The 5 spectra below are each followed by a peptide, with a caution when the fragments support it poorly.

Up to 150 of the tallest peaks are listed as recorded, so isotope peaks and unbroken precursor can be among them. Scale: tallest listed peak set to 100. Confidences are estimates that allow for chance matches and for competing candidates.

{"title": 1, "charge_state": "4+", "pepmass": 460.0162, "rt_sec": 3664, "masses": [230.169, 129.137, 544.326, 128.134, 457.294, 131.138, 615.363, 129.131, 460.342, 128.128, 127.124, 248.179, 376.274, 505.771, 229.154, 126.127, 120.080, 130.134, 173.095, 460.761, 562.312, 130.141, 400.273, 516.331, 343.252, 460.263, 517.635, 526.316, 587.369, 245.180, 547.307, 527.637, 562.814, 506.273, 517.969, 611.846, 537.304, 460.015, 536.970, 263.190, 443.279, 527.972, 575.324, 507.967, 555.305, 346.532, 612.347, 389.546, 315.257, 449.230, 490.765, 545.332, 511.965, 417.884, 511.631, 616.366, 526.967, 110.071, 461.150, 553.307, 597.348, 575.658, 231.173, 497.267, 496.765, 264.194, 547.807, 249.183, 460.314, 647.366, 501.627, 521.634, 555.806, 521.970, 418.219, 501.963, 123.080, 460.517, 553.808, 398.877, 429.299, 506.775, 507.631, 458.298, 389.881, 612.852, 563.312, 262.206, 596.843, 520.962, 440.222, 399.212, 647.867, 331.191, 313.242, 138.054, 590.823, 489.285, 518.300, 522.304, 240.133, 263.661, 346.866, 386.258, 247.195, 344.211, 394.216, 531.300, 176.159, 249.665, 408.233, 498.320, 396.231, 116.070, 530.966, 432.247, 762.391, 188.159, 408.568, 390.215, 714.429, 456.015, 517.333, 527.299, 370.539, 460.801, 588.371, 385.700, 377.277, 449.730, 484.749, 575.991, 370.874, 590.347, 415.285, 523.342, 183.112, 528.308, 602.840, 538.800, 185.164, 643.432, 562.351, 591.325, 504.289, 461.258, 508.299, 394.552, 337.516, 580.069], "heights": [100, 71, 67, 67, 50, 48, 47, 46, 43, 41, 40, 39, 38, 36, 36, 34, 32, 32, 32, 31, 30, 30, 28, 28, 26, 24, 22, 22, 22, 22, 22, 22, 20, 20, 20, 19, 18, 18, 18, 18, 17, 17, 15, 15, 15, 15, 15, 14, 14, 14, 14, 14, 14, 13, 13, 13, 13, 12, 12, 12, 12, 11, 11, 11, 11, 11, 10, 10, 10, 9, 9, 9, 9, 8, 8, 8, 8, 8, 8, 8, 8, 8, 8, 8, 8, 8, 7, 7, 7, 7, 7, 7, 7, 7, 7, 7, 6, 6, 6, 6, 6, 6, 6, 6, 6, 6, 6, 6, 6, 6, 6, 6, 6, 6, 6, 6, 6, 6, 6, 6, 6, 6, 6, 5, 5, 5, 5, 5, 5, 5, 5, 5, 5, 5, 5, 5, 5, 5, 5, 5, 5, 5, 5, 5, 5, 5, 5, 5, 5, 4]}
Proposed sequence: (+229.16)-LGGSAVISLEGK(+229.16)PL plus a calcium ion in place of two protons (+37.947 Da), site not determined (90%)
Protein: Cofilin-1 (Cfl1, P18760)
Precursor neutral mass: 1836.036 Da
Annotated peaks: 126.127 reporter ion, 127.124 reporter ion, 128.128 reporter ion, 128.134 reporter ion, 129.131 reporter ion, 129.137 reporter ion, 130.134 reporter ion, 130.141 reporter ion, 131.138 reporter ion, 229.154 y2, 230.169 tag ion, 231.173 tag ion iso1, 315.257 a1, 343.252 b1, 400.273 b2, 429.299 a3, 457.294 b3, 458.298 b3 iso1, 460.015 precursor^4+, 460.263 precursor^4+ iso1, 460.517 precursor^4+ iso2, 496.765 y7-H2O^2+, 497.267 y7-H2O^2+ iso1, 505.771 y7^2+, 506.273 y7^2+ iso1, 506.775 y7^2+ iso2, 516.331 a4, 517.333 a4 iso1, 526.316 b4-H2O, 544.326 b4, 545.332 b4 iso1, 553.307 y8-H2O^2+, 553.808 y8-H2O^2+ iso1, 562.312 y8^2+, 562.814 y8^2+ iso1, 563.312 y8^2+ iso2, 587.369 a5, 588.371 a5 iso1, 597.348 b5-H2O, 602.840 y9-H2O^2+, 611.846 y9^2+, 612.347 y9^2+ iso1, 612.852 y9^2+ iso2, 615.363 b5, 616.366 b5 iso1, 643.432 y4, 647.366 y10^2+, 647.867 y10^2+ iso1, 714.429 b6

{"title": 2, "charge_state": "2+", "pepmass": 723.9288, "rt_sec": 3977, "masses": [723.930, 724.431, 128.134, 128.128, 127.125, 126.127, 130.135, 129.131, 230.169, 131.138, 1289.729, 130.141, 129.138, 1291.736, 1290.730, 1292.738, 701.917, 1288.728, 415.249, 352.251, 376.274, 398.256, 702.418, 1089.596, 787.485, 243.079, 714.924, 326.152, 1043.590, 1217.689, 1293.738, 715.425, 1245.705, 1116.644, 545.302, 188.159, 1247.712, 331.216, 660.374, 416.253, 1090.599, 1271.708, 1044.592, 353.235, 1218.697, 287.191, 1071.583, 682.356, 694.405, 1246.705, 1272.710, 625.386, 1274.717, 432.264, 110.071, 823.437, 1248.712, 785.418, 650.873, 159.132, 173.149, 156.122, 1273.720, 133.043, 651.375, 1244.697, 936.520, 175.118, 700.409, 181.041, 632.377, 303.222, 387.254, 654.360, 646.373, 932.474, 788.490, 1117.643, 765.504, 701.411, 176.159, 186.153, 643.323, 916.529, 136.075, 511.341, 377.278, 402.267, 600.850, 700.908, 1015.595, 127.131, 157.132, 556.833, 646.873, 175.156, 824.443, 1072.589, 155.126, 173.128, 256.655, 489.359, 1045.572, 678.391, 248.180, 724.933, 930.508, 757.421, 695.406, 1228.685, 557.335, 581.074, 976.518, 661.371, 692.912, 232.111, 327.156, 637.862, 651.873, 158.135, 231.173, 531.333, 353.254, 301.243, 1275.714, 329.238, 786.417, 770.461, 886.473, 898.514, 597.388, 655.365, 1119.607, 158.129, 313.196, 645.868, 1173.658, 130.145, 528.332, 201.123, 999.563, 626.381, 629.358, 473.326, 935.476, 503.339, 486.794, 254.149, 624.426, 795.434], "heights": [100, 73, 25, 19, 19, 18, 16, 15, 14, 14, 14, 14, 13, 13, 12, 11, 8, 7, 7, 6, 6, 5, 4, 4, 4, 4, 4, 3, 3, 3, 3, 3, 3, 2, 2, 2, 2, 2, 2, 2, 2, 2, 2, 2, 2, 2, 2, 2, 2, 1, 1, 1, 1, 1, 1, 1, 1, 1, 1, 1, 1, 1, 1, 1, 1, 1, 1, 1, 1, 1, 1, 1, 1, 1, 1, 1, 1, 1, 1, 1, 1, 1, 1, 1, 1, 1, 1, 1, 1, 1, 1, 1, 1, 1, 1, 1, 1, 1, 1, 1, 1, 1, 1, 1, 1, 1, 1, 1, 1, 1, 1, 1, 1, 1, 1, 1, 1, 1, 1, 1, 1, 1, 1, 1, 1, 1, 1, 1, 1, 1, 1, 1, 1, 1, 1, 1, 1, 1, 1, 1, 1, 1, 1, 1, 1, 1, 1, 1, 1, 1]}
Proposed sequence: no peptide assigned
Precursor neutral mass: 1445.843 Da

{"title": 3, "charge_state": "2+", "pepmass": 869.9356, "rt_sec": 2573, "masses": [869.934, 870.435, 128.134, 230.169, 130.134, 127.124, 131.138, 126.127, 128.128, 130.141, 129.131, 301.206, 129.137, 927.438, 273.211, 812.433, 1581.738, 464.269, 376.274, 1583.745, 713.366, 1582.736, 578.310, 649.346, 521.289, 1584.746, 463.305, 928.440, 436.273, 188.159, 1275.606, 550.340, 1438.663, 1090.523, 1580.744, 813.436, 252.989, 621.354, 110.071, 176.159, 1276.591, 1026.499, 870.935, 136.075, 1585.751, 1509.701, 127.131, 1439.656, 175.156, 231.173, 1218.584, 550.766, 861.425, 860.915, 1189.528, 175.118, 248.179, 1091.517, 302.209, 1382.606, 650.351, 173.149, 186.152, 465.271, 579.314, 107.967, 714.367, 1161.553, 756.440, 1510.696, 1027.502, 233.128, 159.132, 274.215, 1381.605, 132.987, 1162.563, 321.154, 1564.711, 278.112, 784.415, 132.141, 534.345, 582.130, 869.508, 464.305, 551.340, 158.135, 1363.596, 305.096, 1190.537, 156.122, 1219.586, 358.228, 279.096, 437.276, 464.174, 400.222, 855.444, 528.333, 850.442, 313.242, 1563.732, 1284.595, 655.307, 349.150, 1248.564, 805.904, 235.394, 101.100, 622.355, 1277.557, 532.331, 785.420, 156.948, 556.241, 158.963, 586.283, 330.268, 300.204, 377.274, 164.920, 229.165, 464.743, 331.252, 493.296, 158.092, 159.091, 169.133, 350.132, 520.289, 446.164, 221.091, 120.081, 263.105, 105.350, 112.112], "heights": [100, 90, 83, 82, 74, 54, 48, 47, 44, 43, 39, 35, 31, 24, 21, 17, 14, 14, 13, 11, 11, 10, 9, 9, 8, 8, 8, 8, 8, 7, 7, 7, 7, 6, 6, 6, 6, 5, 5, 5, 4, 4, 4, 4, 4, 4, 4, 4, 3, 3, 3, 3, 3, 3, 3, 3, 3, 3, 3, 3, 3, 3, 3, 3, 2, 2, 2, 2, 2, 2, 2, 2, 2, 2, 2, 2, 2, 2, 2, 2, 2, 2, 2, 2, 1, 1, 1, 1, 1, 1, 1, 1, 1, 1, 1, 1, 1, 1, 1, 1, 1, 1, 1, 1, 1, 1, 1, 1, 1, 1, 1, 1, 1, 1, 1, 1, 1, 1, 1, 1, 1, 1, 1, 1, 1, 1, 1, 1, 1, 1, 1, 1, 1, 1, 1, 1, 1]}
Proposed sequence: (+229.16)-AYGGAYDVM(+31.99)SSK(+229.16) (90%)
Explained intensity: 86%
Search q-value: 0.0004
Protein: Propionyl-CoA carboxylase beta chain, mitochondrial (Pccb, Q99MN9)
Precursor neutral mass: 1737.857 Da
Annotated peaks: 126.127 reporter ion, 127.124 reporter ion, 127.131 reporter ion, 128.128 reporter ion, 128.134 reporter ion, 129.131 reporter ion, 129.137 reporter ion, 130.134 reporter ion, 130.141 reporter ion, 131.138 reporter ion, 132.141 reporter ion iso1, 136.075 Y immonium, 221.091 int. YG, 230.169 tag ion, 231.173 tag ion iso1, 263.105 int. VM(+31.99), 273.211 a1, 274.215 a1 iso1, 278.112 int. YGG, 279.096 int. YD, 301.206 b1, 302.209 b1 iso1, 349.150 int. YGGA, 350.132 int. AYD, 376.274 y1, 377.274 y1 iso1, 436.273 a2, 437.276 a2 iso1, 463.305 y2, 464.269 b2, 464.305 y2 iso1, 465.271 b2 iso1, 493.296 a3, 521.289 b3, 532.331 y3-H2O, 550.340 y3, 551.340 y3 iso1, 578.310 b4, 579.314 b4 iso1, 621.354 a5, 622.355 a5 iso1, 649.346 b5, 650.351 b5 iso1, 713.366 y4, 714.367 y4 iso1, 812.433 y5, 813.436 y5 iso1, 869.934 precursor^2+, 870.435 precursor^2+ iso1, 870.935 precursor^2+ iso2, 927.438 b7, 928.440 b7 iso1, 1026.499 b8, 1027.502 b8 iso1, 1090.523 y7, 1091.517 y7 iso1, 1161.553 y8, 1162.563 y8 iso1, 1189.528 b9, 1190.537 b9 iso1, 1218.584 y9, 1219.586 y9 iso1, 1275.606 y10, 1363.596 b11, 1438.663 y11, 1439.656 y11 iso1

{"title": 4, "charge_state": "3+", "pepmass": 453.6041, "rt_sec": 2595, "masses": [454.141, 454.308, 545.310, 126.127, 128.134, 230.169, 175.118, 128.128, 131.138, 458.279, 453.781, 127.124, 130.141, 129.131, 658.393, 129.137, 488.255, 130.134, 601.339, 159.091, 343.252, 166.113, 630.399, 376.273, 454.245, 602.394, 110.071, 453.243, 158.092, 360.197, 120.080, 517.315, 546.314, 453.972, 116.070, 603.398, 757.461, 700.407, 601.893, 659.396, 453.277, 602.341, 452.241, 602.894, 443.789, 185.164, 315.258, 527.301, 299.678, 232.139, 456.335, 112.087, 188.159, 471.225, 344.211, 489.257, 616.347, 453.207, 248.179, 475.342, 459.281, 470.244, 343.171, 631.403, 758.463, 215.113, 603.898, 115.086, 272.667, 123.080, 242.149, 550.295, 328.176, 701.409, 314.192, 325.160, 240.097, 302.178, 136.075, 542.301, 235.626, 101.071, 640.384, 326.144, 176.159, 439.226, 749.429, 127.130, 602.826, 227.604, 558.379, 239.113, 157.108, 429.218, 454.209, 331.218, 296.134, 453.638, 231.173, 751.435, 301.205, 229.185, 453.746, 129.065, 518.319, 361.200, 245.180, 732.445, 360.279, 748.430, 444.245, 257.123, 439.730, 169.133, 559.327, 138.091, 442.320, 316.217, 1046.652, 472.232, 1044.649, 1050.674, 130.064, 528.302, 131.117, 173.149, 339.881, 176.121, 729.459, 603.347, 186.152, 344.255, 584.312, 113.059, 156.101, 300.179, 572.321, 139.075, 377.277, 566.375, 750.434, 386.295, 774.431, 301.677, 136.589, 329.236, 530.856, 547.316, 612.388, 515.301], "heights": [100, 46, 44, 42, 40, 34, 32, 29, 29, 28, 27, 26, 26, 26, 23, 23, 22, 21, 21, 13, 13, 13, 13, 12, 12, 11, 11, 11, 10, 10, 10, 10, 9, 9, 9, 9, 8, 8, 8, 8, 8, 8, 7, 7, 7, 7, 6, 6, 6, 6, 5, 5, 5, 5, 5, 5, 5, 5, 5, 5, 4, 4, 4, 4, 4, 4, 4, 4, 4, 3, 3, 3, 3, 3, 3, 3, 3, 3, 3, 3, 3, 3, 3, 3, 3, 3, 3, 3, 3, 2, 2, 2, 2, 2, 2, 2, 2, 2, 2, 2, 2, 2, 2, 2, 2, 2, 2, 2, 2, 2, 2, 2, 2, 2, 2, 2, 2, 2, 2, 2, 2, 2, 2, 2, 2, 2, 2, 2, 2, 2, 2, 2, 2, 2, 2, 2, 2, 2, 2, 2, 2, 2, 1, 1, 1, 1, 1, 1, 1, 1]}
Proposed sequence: (+229.16)-LDSIVIQQGR via the M+1 peak (99%)
Explained intensity: 56%
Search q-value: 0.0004
Precursor neutral mass: 1357.790 Da (M+1 peak)
Annotated peaks: 101.071 Q immonium, 112.087 R-NH3 immonium, 126.127 reporter ion, 127.124 reporter ion, 127.130 reporter ion, 128.128 reporter ion, 128.134 reporter ion, 129.131 reporter ion, 129.137 reporter ion, 130.134 reporter ion, 130.141 reporter ion, 131.138 reporter ion, 157.108 y1-H2O, 158.092 y1-NH3, 175.118 y1, 176.121 y1 iso1, 215.113 y2-NH3, 230.169 tag ion, 231.173 tag ion iso1, 232.139 y2, 242.149 int. IQ, 257.123 int. QQ, 315.258 a1, 343.171 y3-NH3, 343.252 b1, 344.255 b1 iso1, 360.197 y3, 361.200 y3 iso1, 458.279 b2, 459.281 b2 iso1, 470.244 y4-H2O, 471.225 y4-NH3, 472.232 y4-NH3 iso1, 488.255 y4, 489.257 y4 iso1, 517.315 a3, 518.319 a3 iso1, 527.301 b3-H2O, 528.302 b3-H2O iso1, 545.310 b3, 546.314 b3 iso1, 547.316 b3 iso2, 584.312 y5-NH3, 601.339 y5, 602.341 y5 iso1, 630.399 a4, 631.403 a4 iso1, 640.384 b4-H2O, 658.393 b4, 659.396 b4 iso1, 700.407 y6, 701.409 y6 iso1, 757.461 b5, 758.463 b5 iso1

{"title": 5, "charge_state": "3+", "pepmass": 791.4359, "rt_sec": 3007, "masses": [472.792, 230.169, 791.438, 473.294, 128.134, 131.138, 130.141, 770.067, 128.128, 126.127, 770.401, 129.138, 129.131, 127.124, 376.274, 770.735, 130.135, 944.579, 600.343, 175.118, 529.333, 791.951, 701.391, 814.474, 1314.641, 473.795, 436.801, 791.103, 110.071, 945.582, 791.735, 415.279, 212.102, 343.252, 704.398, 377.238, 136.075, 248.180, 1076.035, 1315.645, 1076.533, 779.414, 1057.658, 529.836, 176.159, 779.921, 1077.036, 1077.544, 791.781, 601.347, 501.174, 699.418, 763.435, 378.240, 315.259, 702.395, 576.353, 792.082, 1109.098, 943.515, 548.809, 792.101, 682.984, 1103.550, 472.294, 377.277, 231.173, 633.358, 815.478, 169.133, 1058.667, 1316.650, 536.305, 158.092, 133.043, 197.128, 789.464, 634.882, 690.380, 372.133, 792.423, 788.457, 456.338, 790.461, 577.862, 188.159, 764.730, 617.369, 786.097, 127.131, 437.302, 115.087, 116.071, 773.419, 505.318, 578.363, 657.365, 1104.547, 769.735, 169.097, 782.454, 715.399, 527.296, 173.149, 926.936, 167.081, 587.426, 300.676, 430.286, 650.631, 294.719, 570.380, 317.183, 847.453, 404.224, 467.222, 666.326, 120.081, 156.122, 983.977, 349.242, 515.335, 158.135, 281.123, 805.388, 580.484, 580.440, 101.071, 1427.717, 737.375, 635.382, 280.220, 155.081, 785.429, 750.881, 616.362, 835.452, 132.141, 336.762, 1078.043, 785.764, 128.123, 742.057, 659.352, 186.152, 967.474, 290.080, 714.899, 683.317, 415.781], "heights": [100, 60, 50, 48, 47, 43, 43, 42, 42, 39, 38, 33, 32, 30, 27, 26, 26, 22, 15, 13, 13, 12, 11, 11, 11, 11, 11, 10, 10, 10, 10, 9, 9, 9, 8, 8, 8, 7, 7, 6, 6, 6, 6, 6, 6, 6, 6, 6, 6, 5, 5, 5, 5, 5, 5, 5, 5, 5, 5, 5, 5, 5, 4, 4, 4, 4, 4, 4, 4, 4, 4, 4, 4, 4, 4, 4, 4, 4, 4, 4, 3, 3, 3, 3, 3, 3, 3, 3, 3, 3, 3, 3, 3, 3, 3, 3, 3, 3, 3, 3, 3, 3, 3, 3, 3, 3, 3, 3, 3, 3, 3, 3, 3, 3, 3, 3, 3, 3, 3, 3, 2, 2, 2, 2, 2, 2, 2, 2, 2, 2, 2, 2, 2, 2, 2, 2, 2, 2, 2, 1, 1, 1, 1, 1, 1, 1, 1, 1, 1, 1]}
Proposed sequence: (+229.16)-K(+229.16)LEDIPNC(+57.02)EITPVQTR via the M+1 peak (99%)
Explained intensity: 65%
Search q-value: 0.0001
Protein: Protein MIS12 homolog (Mis12, Q9CY25)
Precursor neutral mass: 2371.286 Da (M+1 peak)
Annotated peaks: 101.071 Q immonium, 126.127 reporter ion, 127.124 reporter ion, 127.131 reporter ion, 128.123 reporter ion, 128.128 reporter ion, 128.134 reporter ion, 129.131 reporter ion, 129.138 reporter ion, 130.135 reporter ion, 130.141 reporter ion, 131.138 reporter ion, 132.141 reporter ion iso1, 133.043 C(cam) immonium, 158.092 y1-NH3, 175.118 y1, 230.169 tag ion, 231.173 tag ion iso1, 300.676 y5^2+, 372.133 int. PNC(+57.02), 404.224 y3, 415.279 b3^2+, 415.781 b3^2+ iso1, 472.792 b4^2+, 473.294 b4^2+ iso1, 473.795 b4^2+ iso2, 501.174 int. PNC(+57.02)E, 529.333 b5^2+, 529.836 b5^2+ iso1, 577.862 b6^2+, 578.363 b6^2+ iso1, 587.426 b1, 600.343 y5, 601.347 y5 iso1, 634.882 b7^2+, 635.382 b7^2+ iso1, 701.391 y6, 702.395 y6 iso1, 714.899 b8^2+, 715.399 b8^2+ iso1, 779.414 b9^2+, 779.921 b9^2+ iso1, 785.429 precursor-NH3^3+, 785.764 precursor-NH3^3+ iso1, 786.097 precursor-NH3^3+ iso2, 791.103 precursor^3+, 791.438 precursor^3+ iso1, 814.474 y7, 815.478 y7 iso1, 943.515 y8, 944.579 b4, 945.582 b4 iso1, 1057.658 b5, 1058.667 b5 iso1, 1103.550 y9, 1104.547 y9 iso1, 1314.641 y11, 1315.645 y11 iso1, 1316.650 y11 iso2, 1427.717 y12

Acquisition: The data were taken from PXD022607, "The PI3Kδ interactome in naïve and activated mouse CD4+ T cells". The material is from Mus musculus. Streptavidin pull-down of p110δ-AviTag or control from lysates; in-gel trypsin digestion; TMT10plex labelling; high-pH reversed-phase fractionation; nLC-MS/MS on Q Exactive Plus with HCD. Conditions of this sample: material: CD4+ T cell blasts; extract: streptavidin affinity purification; mixed: p110δ-AviTag vs control pull-down, unstimulated vs TCR-stimulated. Protein digestion was performed with trypsin. Peptides were fragmented with HCD and the spectra were recorded on Q Exactive Plus.